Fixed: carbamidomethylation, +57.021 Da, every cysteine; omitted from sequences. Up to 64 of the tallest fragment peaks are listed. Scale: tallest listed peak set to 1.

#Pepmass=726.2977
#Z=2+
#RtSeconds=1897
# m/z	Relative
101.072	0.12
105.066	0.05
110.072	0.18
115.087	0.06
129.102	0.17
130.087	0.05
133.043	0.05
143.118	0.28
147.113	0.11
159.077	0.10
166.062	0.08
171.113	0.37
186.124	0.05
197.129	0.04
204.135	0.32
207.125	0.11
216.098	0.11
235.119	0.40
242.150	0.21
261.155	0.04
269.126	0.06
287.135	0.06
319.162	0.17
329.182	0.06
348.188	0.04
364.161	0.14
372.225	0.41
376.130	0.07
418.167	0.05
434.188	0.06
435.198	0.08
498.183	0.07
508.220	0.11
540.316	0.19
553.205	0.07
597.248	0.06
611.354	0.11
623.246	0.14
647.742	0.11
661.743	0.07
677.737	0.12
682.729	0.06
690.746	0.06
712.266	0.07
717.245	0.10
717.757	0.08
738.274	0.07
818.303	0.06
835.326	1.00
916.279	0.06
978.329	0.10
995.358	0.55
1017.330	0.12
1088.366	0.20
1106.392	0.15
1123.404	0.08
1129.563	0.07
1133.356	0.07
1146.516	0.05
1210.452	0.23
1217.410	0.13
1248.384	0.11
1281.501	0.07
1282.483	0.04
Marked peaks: y1 +K 147.113, y2 +N 261.155, y3 +S 348.188, y4 +C 508.220, y5 +D 623.246, y6 +D 738.274, y7 +P 835.326, y7^2 418.167, y8 +C 995.358, y8^2 498.183, y10 +SQ 1210.452, b2 +GL 171.113, b3 +A 242.150, b4 +S 329.182, y1-H2O 129.102, y1-NH3 130.087, y7-NH3 818.303, y8-NH3 978.329, y9-NH3 1106.392, y9-H2O^2 553.205, a2 143.118, int(AS) 159.077, int(SQ) 216.098, int(ASQ-H2O) 269.126, int(ASQ) 287.135, int(SQC) 376.130, immonium Q 101.072, immonium C(cam) 133.043
Assignment: GLASQCPDDCSNK
Match probability: 0.99
Lower-ranked matches: none close
Mods: only the fixed ones
Precursor error: -0.6 ppm
Explained intensity: 52%
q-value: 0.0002
From protein: POM121 transmembrane nucleoporin C (POM121C, A0A8V1AKQ9)

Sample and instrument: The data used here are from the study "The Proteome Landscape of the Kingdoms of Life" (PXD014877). Experimental condition: organism: Gallus gallus; fraction: high-pH fraction 7. Proteolytic enzyme: trypsin. Instrument used: Q Exactive. Fragmentation used: HCD.